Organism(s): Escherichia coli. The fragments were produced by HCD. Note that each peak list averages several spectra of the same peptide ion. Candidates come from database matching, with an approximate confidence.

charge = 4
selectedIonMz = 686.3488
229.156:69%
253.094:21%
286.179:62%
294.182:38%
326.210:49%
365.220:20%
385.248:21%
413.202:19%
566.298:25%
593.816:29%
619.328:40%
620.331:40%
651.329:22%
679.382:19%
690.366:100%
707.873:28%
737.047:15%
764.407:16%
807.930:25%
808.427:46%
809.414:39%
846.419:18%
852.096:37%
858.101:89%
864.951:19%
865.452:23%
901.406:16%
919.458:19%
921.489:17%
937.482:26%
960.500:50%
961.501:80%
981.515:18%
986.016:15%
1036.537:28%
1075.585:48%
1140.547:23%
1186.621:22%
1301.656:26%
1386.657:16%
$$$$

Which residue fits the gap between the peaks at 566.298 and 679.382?
With a residue mass of 113.084, leucine or isoleucine (L/I) matches the gap of 113.084.

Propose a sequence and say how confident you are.
1. AVFTDHTELNSLIDHLQELSNAFK	0.99

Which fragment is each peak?
y2	294.182
y3	365.220
y5	566.298
y6	679.382
y7	808.427
y10	1186.621
y10++	593.816
y11	1301.656
y11++	651.329
y12++	707.873
y13++	764.407
y14++	807.930
y15++	864.951
y16++	921.489
y17++	986.016
y18++	1036.537
y19+++	737.047
y22+++	858.101
b8	901.406
y8-NH3	919.458
y15++ isotope	865.452

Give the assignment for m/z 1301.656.
The identity of the m/z 1301.656 peak is y11: the last 11 residues (DHLQELSNAFK), charge 1+.

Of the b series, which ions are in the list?
b8.

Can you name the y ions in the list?
y2, y3, y5, y6, y7, y10, y11, y12, y13, y14, y15, y16, y17, y18, y19 and y22.